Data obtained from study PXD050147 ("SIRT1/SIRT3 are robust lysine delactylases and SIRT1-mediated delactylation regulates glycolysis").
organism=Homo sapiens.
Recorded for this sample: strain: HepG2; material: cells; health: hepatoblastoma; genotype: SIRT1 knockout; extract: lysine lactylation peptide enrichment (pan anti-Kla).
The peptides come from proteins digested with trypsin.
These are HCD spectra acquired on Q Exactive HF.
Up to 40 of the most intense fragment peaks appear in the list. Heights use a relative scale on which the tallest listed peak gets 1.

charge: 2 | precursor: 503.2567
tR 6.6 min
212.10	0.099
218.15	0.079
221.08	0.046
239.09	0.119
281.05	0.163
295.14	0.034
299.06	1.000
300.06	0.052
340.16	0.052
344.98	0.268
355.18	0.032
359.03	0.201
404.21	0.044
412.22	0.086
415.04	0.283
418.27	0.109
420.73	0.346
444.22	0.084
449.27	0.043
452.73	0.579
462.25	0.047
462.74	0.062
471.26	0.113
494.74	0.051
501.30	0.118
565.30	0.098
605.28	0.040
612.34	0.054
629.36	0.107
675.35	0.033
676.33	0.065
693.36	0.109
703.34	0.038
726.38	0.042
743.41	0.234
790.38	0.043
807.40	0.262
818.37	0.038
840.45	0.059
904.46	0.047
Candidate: TPNQM(+15.99)K(+72.02)AK
Certainty: likely
Measured neutral mass: 1004.499 Da
Peak identities:
452.73  y7(2+)
420.73  y7-CH4SO(2+)
807.40  y6
743.41  y6-CH4SO
501.30  y4-CH4SO
471.26  precursor-CH4SO(2+)
418.27  y3
693.36  y5
629.36  y5-CH4SO
565.30  y4
444.22  y7-NH3(2+)
218.15  y2
676.33  y5-NH3
340.16  PNQ internal
494.74  precursor-NH3(2+)
904.46  y7
404.21  y6(2+)
790.38  y6-NH3
295.14  b3-H2O